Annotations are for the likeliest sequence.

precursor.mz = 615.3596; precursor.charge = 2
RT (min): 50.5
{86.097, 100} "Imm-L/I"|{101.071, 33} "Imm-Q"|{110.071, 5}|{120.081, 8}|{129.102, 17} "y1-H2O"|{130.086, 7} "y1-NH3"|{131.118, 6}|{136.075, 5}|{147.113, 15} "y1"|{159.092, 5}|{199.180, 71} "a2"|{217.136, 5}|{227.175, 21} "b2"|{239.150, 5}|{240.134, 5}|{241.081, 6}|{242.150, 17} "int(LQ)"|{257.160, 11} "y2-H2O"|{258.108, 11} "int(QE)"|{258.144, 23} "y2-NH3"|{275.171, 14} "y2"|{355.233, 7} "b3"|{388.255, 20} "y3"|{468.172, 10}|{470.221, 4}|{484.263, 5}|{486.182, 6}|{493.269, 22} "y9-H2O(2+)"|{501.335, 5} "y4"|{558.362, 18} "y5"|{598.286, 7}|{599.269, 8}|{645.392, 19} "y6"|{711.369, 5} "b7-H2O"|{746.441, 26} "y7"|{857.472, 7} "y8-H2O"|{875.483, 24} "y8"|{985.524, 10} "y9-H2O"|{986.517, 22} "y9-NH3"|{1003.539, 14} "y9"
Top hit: LLQETSGLLQK
Match probability: 99%
Mods: none; Chemical formula: C54H96N14O18; Calculated monoisotopic mass: 1228.7027 Da; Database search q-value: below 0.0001; From protein: Uncharacterized protein (DPMN_013757, A0A9D4S3Y4); Neutral mass: 1228.705 Da; Order not fixed by the main ion series: none

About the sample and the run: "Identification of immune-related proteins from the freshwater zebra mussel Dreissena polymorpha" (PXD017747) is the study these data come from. Derived from Dreissena polymorpha. Proteolysis: trypsin. Mass spectrometer used: Q Exactive HF.